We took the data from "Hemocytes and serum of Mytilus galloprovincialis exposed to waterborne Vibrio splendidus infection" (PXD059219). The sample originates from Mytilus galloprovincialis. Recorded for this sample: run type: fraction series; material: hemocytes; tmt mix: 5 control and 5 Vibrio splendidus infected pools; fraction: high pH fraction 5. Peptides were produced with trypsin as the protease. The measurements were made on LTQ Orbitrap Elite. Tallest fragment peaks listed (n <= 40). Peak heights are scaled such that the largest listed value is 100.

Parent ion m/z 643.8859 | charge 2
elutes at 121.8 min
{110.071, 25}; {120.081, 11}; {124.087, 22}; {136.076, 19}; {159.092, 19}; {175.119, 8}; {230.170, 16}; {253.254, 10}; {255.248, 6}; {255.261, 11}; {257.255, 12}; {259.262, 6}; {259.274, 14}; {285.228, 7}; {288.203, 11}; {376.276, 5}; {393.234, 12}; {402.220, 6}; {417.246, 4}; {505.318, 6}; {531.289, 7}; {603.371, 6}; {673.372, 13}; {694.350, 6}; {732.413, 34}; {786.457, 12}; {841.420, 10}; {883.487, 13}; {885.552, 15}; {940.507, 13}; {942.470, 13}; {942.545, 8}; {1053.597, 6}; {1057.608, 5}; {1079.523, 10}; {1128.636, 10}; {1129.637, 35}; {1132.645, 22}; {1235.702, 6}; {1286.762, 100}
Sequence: (+229.16)-GDTLGIVGLGR - 90%
Calculated mass: 1285.7557 Da
Error: +1.2 ppm
Matched intensity: 31%
Bond coverage: 5 of 10
From protein: C-terminal-binding protein 2 (MGAL_10B051671, A0A8B6H0Z8)
Position in protein: 199-209
Taxon: Mytilus galloprovincialis
Peak identities:
m/z 175.12: y1
m/z 885.55: y9
m/z 402.22: b2
m/z 673.37: b5
m/z 786.46: b6
m/z 942.55: b8
m/z 1286.76: p
m/z 230.17: cleaved tag